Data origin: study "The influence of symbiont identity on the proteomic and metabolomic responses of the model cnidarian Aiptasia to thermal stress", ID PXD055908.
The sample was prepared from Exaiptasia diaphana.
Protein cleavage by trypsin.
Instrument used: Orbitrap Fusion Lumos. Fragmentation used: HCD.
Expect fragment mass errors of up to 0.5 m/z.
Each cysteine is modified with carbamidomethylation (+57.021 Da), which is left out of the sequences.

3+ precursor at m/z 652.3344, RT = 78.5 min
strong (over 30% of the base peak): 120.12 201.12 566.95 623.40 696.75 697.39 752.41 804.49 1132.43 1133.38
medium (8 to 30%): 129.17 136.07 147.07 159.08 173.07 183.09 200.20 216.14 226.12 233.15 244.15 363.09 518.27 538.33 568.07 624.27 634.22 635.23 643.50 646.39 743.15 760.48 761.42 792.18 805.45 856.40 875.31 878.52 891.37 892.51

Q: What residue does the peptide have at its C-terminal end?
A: That is lysine (K).

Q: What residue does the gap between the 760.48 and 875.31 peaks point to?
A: The interval measures 114.83 and matches aspartate (D), residue mass 115.03.

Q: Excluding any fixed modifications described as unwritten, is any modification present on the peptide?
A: The answer is no.

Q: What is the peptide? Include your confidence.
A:
  EAFSQFIGSLDEIQKDK - 0.99

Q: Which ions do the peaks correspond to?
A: 147.07: y1+, 518.27: y4+, 760.48: y6+, 875.31: y7+, 538.33: y9++, 1132.43: y10+, 566.95: y10++, 623.40: y11++, 696.75: y12++, 804.49: y14++, 201.12: b2+, 129.17: y1-H2O+, 244.15: y2-H2O+, 183.09: b2-H2O+, 173.07: a2+, 646.39: p-H2O+++, 120.12: Imm-F, 1133.38: y10+ iso1